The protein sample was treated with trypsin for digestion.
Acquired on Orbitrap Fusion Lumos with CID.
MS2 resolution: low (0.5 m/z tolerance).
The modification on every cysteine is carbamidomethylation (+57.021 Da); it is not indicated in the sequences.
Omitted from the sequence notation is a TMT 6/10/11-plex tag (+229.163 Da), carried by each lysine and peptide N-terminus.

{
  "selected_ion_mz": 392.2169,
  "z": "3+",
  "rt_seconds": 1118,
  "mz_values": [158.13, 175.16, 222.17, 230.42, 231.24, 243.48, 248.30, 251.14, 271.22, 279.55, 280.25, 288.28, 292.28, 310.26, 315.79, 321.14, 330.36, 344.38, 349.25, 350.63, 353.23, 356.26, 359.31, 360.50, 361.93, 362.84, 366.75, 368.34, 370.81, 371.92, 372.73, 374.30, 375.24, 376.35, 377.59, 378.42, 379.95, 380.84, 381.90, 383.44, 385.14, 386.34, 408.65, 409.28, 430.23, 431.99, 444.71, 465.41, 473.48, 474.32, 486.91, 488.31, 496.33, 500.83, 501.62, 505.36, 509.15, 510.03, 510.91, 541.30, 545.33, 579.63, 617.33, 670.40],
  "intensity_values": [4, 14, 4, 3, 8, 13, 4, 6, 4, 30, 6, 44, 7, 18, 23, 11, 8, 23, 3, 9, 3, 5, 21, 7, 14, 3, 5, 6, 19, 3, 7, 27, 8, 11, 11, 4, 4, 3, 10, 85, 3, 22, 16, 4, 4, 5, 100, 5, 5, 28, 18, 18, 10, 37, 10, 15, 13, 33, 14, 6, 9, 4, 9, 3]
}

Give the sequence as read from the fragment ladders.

The precursor, m/z 392.2169 with charge state 3+, has neutral mass 1173.629 Da.

Here is the y series, read from the C-terminus and starting from water plus a proton (19.018):
y1 175.16: +156.14 = R
y2 288.28: +113.12 = L/I
y3 359.31: +71.03 = A
y4 488.31: +129.00 = E
y5 617.33: +129.02 = E
From the last y ion to the intact peptide (MH+): 557.31 = an open gap

The steps fix [557.31 Da]EEALR, where a mass stands for residues that they leave open. L is written for L/I.

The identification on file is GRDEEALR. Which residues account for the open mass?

[TMT6plex]-GRD weighs 557.312, for the gap of 557.31.
Peptide mass: 1173.630 Da (calculated).

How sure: confident
Fragment assignments: y1 +R (175.16) | y2 +L (288.28) | y3 +A (359.31) | y4 +E (488.31) | y5 +E (617.33) | y6++ +D (366.75) | b4++ (344.38) | b5++ +E (408.65) | b7++ +AL (500.83) | b3-NH3 (541.30) | y7++ or b6++ (444.71) | precursor-H2O+++ (386.34) | y3 M+1 (360.50)